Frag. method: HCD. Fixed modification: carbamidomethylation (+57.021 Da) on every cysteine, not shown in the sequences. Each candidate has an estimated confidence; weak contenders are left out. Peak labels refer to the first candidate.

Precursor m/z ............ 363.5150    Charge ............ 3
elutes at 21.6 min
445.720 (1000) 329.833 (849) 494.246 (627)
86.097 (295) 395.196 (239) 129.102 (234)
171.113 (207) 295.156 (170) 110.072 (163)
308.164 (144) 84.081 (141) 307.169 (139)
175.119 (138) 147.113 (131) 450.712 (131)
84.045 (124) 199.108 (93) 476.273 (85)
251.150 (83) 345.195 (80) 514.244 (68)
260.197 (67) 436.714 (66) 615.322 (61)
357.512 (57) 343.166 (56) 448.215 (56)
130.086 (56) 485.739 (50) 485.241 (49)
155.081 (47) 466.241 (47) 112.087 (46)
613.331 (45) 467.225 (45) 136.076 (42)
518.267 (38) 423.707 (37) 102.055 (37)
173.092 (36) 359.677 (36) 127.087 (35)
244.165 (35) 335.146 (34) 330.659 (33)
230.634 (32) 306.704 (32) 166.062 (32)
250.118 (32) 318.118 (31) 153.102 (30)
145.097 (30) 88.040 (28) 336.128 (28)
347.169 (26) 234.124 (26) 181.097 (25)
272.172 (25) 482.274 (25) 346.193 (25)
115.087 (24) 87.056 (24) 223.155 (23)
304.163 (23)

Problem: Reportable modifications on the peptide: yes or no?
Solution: Negative.

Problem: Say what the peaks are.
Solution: {"84.05": "Imm-E-H2O", "102.06": "Imm-E", "112.09": "Imm-R-NH3", "145.10": "int. TA-CO", "155.08": "int. TA-H2O", "171.11": "a_2+", "173.09": "int. TA", "175.12": "y_1+", "181.10": "b_2-H2O+", "199.11": "b_2+", "230.63": "y_3++", "295.16": "y_4++", "304.16": "y_2+", "329.83": "y_8+++", "357.51": "precursor-H2O+++", "359.68": "y_5++", "395.20": "y_6++", "436.71": "y_7-H2O++", "445.72": "y_7++", "485.24": "y_8-H2O++", "485.74": "y_8-H2O++ M+1", "494.25": "y_8++"}

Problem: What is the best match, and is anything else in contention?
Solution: TPTAEERER (prob. 99%)